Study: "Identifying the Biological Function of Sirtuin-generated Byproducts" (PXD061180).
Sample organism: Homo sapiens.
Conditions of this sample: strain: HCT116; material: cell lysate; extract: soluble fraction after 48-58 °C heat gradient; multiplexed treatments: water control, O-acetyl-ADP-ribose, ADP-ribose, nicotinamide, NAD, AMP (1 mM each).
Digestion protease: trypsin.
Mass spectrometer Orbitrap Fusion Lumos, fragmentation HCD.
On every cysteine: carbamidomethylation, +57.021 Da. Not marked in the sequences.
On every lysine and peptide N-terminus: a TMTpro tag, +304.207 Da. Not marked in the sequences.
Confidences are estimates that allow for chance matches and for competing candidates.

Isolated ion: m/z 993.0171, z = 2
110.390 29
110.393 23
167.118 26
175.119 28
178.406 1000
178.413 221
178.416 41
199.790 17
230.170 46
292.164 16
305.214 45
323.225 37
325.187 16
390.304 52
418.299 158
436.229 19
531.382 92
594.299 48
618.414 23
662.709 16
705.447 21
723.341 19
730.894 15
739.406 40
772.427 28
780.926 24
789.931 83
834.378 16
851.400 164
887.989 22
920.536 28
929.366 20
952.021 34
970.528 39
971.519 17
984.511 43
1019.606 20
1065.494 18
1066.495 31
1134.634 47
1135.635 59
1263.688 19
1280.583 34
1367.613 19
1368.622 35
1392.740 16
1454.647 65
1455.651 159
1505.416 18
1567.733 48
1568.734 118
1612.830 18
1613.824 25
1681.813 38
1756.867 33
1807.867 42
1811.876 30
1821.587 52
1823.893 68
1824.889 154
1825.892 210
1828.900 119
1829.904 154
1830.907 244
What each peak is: 175.119 (y_1 +R) | 436.229 (y_3 +FN) | 594.299 (y_5 +TG) | 723.341 (y_6 +E) | 851.400 (y_7 +Q) | 1065.494 (y_9 +VD) | 1280.583 (y_11 +SQ) | 1367.613 (y_12 +S) | 1454.647 (y_13 +S) | 1567.733 (y_14 +I) | 418.299 (b_1 +L) | 531.382 (b_2 +I) | 618.414 (b_3 +S) | 705.447 (b_4 +S) | 920.536 (b_6 +SQ) | 1019.606 (b_7 +V) | 1134.634 (b_8 +D) | 834.378 (y_7-NH3) | 390.304 (a_1) | 984.511 (precursor-NH3^2) | 305.214 (cleaved tag) | 1135.635 (b_8 13C)
Ranked matches:
1. LISSSQVDQETGFNR	99%
Modifications: only the fixed ones
Elemental formula: C78[13C]7H138N22[15N]2O30
Calculated mass: 1984.0186 Da
Share of listed intensity explained: 24%
Protein match: E3 ubiquitin-protein ligase Praja-2 (PJA2, O43164)
Protein's organism: Homo sapiens
Neutral mass: 1984.020 Da
Order taken from the database: S5-Q6, T11-G12, F13-N14